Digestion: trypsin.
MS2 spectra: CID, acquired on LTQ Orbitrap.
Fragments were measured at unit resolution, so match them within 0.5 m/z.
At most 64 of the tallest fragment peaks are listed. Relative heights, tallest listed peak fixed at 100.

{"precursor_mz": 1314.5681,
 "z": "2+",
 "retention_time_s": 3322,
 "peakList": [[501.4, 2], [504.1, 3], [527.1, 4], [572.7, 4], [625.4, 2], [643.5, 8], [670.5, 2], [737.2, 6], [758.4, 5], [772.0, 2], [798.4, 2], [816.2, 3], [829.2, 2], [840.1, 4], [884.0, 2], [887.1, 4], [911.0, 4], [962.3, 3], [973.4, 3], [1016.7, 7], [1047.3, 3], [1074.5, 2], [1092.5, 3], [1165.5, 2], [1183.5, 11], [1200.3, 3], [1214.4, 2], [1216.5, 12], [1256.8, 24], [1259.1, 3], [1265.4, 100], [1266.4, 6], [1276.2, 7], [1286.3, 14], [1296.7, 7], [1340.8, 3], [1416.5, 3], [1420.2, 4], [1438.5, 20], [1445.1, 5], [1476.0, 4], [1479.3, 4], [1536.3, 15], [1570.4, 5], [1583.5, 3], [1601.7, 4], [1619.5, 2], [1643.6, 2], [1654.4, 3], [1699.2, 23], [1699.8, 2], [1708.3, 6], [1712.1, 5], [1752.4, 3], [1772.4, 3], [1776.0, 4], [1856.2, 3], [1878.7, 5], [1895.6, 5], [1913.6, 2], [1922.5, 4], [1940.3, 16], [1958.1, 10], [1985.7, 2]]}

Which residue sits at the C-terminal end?
Arginine [R].

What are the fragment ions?
y5 = 501.4 | y7 = 643.5 | y8 = 758.4 | y10 = 1016.7 | y11 = 1183.5 | y14 = 1536.3 | b10 = 1092.5 | b17 = 1985.7 | y7-18 = 625.4 | y14-98 = 1438.5 | y15-98 = 1601.7 | b7-18 = 670.5 | b10-18 = 1074.5 | b15-98 = 1643.6 | prec-98^2 = 1265.4

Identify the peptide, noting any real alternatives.
LSAITMALQYGS(+79.97)ES(+79.97)EEDAALAAAR
Match confidence: 98%
Not ruled out: none

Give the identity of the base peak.
At m/z 1265.4 the ion is prec-98^2, which denotes the whole peptide after loss of phosphoric acid.

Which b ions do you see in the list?
b10 and b17.

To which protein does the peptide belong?
Protein polybromo-1 (Pbrm1, Q8BSQ9), residues 342 to 365.